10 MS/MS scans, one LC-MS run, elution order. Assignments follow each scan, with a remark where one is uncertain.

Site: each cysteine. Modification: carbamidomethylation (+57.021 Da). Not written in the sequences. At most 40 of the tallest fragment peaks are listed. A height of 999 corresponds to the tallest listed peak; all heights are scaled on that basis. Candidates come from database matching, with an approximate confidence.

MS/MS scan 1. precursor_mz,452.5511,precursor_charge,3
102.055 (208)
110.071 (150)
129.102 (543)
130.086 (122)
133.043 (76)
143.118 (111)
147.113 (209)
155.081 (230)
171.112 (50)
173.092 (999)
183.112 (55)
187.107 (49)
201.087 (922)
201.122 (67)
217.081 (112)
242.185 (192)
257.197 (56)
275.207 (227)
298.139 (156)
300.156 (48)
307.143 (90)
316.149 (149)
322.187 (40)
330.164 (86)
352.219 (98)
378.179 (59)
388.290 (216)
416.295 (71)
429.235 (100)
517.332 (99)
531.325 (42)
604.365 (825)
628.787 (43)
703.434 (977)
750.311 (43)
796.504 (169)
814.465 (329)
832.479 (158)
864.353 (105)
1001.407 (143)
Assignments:
- y1, 147.11
- y2, 307.14
- y3, 378.18
- y6, 750.31
- y7, 864.35
- y8, 1001.41
- y11²⁺, 628.79
- b2, 171.11
- y1-H2O, 129.10
- y1-NH3, 130.09
- a2, 143.12
- imm. E, 102.06
- imm. H, 110.07
- imm. C(cam), 133.04
Peptide: VAALHNDQEACK (90%)
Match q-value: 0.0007

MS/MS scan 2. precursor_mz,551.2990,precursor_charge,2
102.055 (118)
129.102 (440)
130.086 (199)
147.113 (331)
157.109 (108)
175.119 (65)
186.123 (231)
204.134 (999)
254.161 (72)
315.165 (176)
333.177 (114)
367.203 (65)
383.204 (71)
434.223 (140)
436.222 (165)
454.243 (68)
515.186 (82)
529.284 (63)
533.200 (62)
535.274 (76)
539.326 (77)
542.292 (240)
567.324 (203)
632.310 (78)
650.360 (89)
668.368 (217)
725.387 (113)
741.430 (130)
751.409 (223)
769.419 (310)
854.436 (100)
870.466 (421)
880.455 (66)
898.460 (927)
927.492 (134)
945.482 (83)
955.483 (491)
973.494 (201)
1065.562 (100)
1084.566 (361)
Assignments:
- y1, 147.11
- y2, 204.13
- y3, 333.18
- y4, 434.22
- y5, 535.27
- y9, 945.48
- b2, 254.16
- b3, 383.20
- b4, 454.24
- b5, 567.32
- b6, 668.37
- b7, 769.42
- b8, 898.46
- b9, 955.48
- y1-H2O, 129.10
- y1-NH3, 130.09
- y2-H2O, 186.12
- y3-H2O, 315.17
- b6-H2O, 650.36
- b7-H2O, 751.41
- b8-H2O, 880.46
- a5, 539.33
- a8, 870.47
- a9, 927.49
- precursor-H2O²⁺, 542.29
- imm. E, 102.06
Peptide: RPEAITTEGK (99%)
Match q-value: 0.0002

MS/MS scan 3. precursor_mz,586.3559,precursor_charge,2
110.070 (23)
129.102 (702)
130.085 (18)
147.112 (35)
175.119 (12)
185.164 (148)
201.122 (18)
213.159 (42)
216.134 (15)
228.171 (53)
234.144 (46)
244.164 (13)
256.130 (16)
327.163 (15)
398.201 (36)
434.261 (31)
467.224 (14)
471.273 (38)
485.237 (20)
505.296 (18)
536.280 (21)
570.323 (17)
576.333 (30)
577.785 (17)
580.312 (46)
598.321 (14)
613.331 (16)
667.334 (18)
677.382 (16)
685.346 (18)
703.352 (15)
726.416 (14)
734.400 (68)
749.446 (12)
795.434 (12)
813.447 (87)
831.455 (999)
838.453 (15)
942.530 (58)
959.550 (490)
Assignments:
- y1, 147.11
- y2, 234.14
- y4, 434.26
- y5, 505.30
- y6, 576.33
- y7, 677.38
- y8, 734.40
- y9, 831.46
- y10, 959.55
- b2, 213.16
- y1-H2O, 129.10
- y1-NH3, 130.09
- y2-H2O, 216.13
- y9-H2O, 813.45
- y10-NH3, 942.53
- y10-H2O²⁺, 471.27
- a2, 185.16
- int. SL, 201.12
- int. VK, 228.17
- int. PGT, 256.13
- int. PGTA, 327.16
- int. PGTAA, 398.20
- int. PGTAAS, 485.24
Peptide: LVKPGTAASLSK (99%)
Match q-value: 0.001

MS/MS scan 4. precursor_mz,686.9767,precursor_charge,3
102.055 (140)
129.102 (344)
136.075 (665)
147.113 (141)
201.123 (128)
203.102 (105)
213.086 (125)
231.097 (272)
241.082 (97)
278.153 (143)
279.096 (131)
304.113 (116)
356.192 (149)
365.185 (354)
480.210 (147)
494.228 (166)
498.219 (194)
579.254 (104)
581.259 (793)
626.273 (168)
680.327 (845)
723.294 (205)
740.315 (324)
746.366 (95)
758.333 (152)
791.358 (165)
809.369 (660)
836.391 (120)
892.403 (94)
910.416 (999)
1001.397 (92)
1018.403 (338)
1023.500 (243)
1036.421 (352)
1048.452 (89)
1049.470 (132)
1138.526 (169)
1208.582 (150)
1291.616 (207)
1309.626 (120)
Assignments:
- y1, 147.11
- y2, 278.15
- y3, 365.19
- y4, 494.23
- y5, 581.26
- y6, 680.33
- y7, 809.37
- y8, 910.42
- y9, 1023.50
- y10, 1138.53
- b6, 758.33
- b8, 1036.42
- y1-H2O, 129.10
- y7-H2O, 791.36
- y8-H2O, 892.40
- b2-H2O, 241.08
- b4-H2O, 498.22
- b5-H2O, 626.27
- b6-H2O, 740.32
- b8-H2O, 1018.40
- a1, 102.06
- a2, 231.10
- int. YD, 279.10
- int. SES, 304.11
- imm. Y, 136.08
Peptide: EEKEQNYDLTEVSESMK (99%)
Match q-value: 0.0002

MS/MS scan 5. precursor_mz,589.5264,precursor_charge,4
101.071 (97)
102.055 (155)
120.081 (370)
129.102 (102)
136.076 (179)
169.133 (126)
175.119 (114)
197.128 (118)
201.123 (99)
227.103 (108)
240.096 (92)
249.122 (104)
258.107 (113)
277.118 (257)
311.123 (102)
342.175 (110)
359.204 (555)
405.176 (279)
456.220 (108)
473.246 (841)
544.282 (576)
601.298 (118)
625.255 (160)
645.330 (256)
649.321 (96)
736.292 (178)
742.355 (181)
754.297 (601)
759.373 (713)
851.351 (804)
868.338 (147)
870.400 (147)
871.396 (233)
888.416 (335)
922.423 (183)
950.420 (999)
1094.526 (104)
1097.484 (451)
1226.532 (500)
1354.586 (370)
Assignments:
- y1, 175.12
- y3, 359.20
- y4, 473.25
- y5, 544.28
- y6, 645.33
- y7, 759.37
- y8, 888.42
- b5, 625.26
- b6, 754.30
- b7, 851.35
- b8, 950.42
- b9, 1097.48
- b10, 1226.53
- b11, 1354.59
- y3-NH3, 342.18
- y4-NH3, 456.22
- y8-H2O, 870.40
- y8-NH3, 871.40
- b6-H2O, 736.29
- a8, 922.42
- int. PV-CO, 169.13
- int. PV, 197.13
- int. EP, 227.10
- int. EQ-H2O, 240.10
- int. FE-CO, 249.12
- int. EQ, 258.11
- int. FE, 277.12
- int. FEQ, 405.18
- int. PVFEQ, 601.30
- imm. Q, 101.07
- imm. E, 102.06
- imm. F, 120.08
Peptide: KHEDDEPVFEQIENTANPSR (99%)
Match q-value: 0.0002

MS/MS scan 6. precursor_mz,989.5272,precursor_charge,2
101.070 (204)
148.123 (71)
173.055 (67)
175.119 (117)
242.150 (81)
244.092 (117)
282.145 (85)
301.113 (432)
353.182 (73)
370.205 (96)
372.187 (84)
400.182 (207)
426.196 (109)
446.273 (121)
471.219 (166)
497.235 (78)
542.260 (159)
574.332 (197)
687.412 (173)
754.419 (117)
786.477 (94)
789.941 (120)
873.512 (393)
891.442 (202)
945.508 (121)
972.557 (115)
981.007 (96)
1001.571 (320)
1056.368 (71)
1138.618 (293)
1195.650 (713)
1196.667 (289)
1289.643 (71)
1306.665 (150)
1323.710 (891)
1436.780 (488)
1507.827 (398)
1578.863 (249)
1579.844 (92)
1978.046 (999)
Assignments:
- y1, 175.12
- y4, 446.27
- y5, 574.33
- y6, 687.41
- y7, 786.48
- y8, 873.51
- y9, 1001.57
- y10, 1138.62
- y11, 1195.65
- y12, 1323.71
- y13, 1436.78
- y14, 1507.83
- y14²⁺, 754.42
- y15, 1578.86
- y15²⁺, 789.94
- b2, 173.06
- b3, 301.11
- b4, 400.18
- b5, 471.22
- b6, 542.26
- a4, 372.19
- precursor-NH3²⁺, 981.01
- precursor, 1978.05
- int. LQ, 242.15
- int. DQ, 244.09
- int. QVAA, 370.21
- imm. Q, 101.07
Peptide: GDQVAALQGHQSVIQALSR (99%)
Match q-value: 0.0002

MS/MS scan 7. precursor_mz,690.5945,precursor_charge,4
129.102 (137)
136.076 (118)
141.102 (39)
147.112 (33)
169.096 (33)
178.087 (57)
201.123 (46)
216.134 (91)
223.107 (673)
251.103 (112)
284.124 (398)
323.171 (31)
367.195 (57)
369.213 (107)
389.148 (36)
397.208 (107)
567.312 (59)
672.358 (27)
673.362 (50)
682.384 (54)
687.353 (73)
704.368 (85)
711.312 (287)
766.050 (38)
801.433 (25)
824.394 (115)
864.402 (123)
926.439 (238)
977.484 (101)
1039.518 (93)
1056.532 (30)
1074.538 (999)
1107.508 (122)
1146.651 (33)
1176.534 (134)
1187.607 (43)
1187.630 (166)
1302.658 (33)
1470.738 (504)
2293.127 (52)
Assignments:
- y1, 147.11
- y3, 367.20
- y5, 567.31
- y6, 704.37
- y7, 864.40
- y8, 977.48
- y9, 1074.54
- y10, 1187.63
- y11, 1302.66
- y12²⁺, 687.35
- y13, 1470.74
- b2, 251.10
- b10, 1176.53
- y1-H2O, 129.10
- y9-H2O, 1056.53
- a2, 223.11
- int. PA-CO, 141.10
- int. PA, 169.10
- int. TV, 201.12
- int. SK, 216.13
- int. PAD, 284.12
- int. PPQ, 323.17
- int. CLD, 389.15
- int. DIPA, 397.21
- int. PPQCLD, 711.31
- imm. Y, 136.08
Peptide: SYSKPPQCLDIPADLPLCHTVGYK (99%)
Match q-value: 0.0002

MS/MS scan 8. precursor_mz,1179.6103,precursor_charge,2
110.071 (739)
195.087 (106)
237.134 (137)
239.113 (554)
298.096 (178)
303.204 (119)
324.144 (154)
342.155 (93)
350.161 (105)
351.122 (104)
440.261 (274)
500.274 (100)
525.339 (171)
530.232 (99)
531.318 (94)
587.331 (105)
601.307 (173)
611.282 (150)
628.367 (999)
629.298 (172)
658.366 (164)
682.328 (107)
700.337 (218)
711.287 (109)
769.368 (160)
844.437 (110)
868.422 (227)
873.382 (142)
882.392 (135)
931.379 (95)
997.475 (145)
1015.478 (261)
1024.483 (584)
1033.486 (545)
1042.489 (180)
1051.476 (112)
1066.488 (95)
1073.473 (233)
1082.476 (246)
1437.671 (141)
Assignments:
- y5, 531.32
- y6, 628.37
- b2, 298.10
- b7, 711.29
- b3-H2O, 351.12
- b21-H2O²⁺, 997.48
- imm. H, 110.07
Peptide: HCAPSGTPTGPEILAAAVPPSSLK (60%)

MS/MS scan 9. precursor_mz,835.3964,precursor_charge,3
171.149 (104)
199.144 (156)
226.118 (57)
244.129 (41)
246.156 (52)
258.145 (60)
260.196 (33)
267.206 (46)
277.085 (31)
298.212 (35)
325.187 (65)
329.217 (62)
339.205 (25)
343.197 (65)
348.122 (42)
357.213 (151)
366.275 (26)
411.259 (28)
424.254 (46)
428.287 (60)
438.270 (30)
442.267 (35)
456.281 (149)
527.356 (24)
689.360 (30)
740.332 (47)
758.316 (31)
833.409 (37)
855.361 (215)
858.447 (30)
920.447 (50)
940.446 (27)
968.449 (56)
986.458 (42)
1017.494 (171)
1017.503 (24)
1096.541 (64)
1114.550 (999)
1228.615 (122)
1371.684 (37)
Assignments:
- y2, 246.16
- y8, 858.45
- y11, 1228.62
- y22²⁺, 1114.55
- b2, 277.09
- b3, 348.12
- int. ISG, 258.15
Peptide: M(+15.99)EAAGFTISGASHPICPVMLGDAR (60%)

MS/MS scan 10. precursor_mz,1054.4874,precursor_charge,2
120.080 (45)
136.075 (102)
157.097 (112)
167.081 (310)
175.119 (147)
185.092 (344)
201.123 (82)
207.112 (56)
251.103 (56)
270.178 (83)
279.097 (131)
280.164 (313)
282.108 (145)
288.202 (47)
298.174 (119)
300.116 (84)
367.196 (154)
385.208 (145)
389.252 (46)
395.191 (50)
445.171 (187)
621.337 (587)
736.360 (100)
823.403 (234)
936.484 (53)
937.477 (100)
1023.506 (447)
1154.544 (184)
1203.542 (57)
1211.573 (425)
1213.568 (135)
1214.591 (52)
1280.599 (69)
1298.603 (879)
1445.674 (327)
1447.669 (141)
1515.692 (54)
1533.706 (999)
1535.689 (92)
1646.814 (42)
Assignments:
- y1, 175.12
- y2, 288.20
- y3, 389.25
- y5, 621.34
- y6, 736.36
- y7, 823.40
- y8, 936.48
- y9, 1023.51
- y10, 1154.54
- y11, 1211.57
- y12, 1298.60
- y13, 1445.67
- b2, 279.10
- y12-H2O, 1280.60
- y14-NH3, 1515.69
- b4-H2O, 445.17
- a2, 251.10
- int. PS-CO, 157.10
- int. PS-H2O, 167.08
- int. PS, 185.09
- int. SI, 201.12
- int. PSI-H2O, 280.16
- int. DPS-H2O, 282.11
- int. PSI, 298.17
- int. DPS, 300.12
- int. PSIS, 385.21
- imm. F, 120.08
- imm. Y, 136.08
Peptide: YDPSISFSGMSLSDTMTLR (99%)
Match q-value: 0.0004

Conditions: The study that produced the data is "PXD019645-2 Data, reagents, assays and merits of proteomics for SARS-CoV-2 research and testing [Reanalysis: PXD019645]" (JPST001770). Proteolysis was carried out with trypsin. Run on Orbitrap Fusion Lumos.